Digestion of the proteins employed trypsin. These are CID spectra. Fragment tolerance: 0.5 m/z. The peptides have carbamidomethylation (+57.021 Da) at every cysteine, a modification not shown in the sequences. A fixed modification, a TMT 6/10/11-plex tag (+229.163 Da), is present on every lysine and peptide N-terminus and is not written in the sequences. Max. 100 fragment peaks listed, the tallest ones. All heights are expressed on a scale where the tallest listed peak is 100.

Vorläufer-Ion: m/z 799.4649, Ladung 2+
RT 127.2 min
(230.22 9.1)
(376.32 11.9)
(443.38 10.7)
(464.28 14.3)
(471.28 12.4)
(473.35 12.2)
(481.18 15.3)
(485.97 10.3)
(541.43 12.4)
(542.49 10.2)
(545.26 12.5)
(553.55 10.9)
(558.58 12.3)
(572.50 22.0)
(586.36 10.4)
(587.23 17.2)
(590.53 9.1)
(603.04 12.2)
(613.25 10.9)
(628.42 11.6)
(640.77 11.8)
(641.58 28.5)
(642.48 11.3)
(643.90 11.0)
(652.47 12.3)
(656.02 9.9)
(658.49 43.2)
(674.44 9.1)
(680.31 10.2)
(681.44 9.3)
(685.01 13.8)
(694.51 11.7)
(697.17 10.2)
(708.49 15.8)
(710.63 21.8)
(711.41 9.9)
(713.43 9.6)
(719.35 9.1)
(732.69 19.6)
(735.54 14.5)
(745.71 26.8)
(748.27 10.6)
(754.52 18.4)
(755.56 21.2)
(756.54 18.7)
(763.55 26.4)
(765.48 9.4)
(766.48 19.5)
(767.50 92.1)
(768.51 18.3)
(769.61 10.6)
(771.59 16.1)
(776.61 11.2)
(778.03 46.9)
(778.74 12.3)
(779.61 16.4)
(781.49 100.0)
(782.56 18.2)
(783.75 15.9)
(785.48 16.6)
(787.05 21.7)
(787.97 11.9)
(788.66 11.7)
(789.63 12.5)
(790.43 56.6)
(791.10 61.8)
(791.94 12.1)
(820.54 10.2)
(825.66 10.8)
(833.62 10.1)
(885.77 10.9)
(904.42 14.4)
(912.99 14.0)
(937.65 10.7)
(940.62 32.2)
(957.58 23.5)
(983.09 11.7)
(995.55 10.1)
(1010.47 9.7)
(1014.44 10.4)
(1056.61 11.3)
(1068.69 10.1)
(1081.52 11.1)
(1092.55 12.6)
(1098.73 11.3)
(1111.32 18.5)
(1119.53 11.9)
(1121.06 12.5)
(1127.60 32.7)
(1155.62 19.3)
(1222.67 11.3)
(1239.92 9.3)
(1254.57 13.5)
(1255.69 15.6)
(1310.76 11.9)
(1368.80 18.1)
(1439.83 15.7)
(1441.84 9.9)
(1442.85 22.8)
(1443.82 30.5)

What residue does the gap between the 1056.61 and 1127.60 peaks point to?
The match is alanine (A): gap 70.99, residue mass 71.04.

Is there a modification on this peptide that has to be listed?
No, none to report.

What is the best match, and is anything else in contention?
LQAVLADNQQLR (confident)

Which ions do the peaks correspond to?
443.38 (a2); 471.28 (b2); 628.42 (y11++); 641.58 (b4); 642.48 (b4 M+1); 658.49 (y5); 754.52 (b5); 790.43 (precursor-H2O++); 825.66 (b6); 940.62 (b7); 957.58 (y8); 1056.61 (y9); 1127.60 (y10); 1255.69 (y11); 1310.76 (b10)

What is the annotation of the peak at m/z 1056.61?
m/z 1056.61 is assigned as y9, that is, the last 9 residues (VLADNQQLR), charge 1+.

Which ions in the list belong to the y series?
y5, y8, y9, y10 and y11.